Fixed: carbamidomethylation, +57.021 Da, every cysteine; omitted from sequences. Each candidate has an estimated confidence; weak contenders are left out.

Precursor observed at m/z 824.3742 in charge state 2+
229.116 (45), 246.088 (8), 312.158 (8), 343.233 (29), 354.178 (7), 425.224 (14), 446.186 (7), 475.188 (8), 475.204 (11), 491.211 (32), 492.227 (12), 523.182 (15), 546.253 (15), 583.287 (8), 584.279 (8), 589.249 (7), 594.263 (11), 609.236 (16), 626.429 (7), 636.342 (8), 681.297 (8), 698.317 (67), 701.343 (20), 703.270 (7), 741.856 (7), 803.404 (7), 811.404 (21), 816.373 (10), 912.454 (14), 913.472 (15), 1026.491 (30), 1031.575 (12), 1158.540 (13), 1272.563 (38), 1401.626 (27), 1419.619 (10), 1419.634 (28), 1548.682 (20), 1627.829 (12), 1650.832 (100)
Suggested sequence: VEFDMNTIDSAFMK
Confidence: 99%
PTMs: none
Intensity explained: 47%
Observed mass: 1646.734 Da
Annotated peaks: 229.12 [b2] | 425.22 [y3] | 491.21 [b4] | 583.29 [y5] | 681.30 [y6-NH3] | 698.32 [y6] | 811.40 [y7] | 912.45 [y8] | 1026.49 [y9] | 1272.56 [y11] | 1401.63 [y12-H2O] | 1419.63 [y12] | 1548.68 [y13]

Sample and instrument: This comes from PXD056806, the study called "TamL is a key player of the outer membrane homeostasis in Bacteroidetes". Sample source (organism): Flavobacterium johnsoniae. Digestion: trypsin. Acquired on timsTOF Pro.